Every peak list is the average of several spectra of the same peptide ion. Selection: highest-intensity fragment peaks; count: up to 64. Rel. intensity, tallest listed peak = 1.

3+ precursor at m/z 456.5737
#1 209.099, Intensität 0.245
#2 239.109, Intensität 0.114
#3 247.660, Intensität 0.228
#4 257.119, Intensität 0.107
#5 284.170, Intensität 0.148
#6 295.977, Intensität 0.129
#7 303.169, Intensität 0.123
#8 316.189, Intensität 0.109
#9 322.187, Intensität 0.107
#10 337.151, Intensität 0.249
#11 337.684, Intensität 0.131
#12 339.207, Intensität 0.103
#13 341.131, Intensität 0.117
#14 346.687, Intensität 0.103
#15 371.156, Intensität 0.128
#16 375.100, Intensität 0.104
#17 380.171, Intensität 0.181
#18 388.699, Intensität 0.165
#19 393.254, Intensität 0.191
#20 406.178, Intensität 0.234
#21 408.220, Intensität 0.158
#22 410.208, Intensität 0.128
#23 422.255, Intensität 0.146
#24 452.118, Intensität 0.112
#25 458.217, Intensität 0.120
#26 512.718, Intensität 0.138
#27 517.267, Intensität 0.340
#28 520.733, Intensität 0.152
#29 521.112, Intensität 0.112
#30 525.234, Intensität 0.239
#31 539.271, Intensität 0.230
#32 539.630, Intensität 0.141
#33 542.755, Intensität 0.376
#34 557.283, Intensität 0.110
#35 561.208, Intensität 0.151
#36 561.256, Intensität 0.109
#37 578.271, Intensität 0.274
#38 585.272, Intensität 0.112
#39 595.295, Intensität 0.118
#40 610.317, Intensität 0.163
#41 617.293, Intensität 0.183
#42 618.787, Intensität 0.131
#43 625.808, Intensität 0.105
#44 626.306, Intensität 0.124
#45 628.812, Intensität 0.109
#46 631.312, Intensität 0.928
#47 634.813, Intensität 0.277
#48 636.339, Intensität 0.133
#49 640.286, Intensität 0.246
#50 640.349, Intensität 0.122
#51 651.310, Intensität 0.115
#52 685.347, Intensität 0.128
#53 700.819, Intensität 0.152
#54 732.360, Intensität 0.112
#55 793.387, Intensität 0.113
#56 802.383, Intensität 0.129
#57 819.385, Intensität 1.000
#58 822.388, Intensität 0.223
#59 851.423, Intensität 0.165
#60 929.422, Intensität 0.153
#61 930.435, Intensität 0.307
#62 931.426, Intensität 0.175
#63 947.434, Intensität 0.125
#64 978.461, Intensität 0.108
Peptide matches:
  VLAHQSTGGFLTH	0.99
Modified residues: none
Elemental formula: C61H94N18O18
Calculated monoisotopic mass: 1366.6993 Da
Matched intensity: 47%
Backbone bonds with an ion: 9 of 12
Stretches of unproven order: F10-L11, T12-H13
Identified fragments: 257.12 (y2); 517.27 (y4); 631.31 (y6); 732.36 (y7); 819.39 (y8); 947.43 (y9); 542.76 (y10++); 578.27 (y11++); 634.81 (y12++); 636.34 (b6); 851.42 (b9); 239.11 (y2-H2O); 929.42 (y9-H2O); 930.44 (y9-NH3); 625.81 (y12-H2O++); 626.31 (y12-NH3++); 388.70 (b8-H2O++); 209.10 (int AH); 322.19 (int LAH); 337.15 (int AHQ); 931.43 (y9-NH3 M+1)

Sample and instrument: Sample: Zea mays. Precursor fragmentation: CID.